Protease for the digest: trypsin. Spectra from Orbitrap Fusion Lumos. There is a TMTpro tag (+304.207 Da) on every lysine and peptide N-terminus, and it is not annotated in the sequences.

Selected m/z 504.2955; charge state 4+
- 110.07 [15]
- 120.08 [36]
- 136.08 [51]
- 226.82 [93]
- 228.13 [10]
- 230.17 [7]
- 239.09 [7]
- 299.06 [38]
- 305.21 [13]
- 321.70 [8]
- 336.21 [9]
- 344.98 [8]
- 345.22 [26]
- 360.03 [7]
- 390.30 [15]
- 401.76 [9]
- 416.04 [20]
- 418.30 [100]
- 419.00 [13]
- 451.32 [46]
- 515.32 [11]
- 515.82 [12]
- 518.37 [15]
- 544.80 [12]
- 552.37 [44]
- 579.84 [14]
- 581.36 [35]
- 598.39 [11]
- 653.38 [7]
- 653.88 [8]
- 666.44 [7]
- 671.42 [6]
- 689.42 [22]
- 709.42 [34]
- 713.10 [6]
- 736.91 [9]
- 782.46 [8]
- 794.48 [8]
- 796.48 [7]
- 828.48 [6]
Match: IYQFEGGLLHTK
Confidence: 0.99
Elemental formula: C82[13C]14H150N18[15N]4O24; Monoisotopic mass: 2013.1544 Da; Explained intensity: 64%; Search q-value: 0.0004
Matched peaks: 110.07 imm(H), 120.08 imm(F), 136.08 imm(Y), 228.13 internal-GGL, 305.21 whole tag, 336.21 y3-18^2, 345.22 y3^2, 390.30 a1, 401.76 y4^2, 418.30 b1, 451.32 y1, 515.32 y7^2, 515.82 y7^2 M+1, 552.37 y2, 579.84 y8^2, 581.36 b2, 653.38 y9^2, 653.88 y9^2 M+1, 671.42 y3-18, 689.42 y3, 709.42 b3